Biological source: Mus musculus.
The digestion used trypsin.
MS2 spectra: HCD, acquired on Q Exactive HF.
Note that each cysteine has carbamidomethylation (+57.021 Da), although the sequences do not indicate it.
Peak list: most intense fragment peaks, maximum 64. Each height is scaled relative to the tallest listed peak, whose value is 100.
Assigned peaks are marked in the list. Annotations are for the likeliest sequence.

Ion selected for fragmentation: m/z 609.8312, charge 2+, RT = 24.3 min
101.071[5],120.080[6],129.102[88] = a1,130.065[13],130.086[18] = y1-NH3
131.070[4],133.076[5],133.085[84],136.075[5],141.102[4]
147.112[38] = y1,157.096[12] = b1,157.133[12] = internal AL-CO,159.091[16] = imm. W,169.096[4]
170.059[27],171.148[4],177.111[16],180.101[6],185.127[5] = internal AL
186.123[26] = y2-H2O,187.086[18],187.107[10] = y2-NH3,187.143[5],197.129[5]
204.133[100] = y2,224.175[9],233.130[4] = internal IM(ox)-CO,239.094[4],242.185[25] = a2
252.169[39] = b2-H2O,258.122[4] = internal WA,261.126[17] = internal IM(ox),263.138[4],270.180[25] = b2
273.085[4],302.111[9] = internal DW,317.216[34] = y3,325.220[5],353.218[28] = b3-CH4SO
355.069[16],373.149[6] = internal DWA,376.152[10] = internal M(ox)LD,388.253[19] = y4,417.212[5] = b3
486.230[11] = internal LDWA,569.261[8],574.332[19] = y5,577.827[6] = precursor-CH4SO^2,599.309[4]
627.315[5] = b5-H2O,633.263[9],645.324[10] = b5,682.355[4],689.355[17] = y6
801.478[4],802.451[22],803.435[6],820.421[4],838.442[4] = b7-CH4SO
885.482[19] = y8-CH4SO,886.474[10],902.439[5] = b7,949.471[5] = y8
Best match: (fo)-KIM(ox)LDWALGK, 90%
Intensity explained: 67% | Cleavages seen: 9 of 9 | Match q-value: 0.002 | Neutral mass: 1217.648 Da | Residues whose order the peaks leave open: none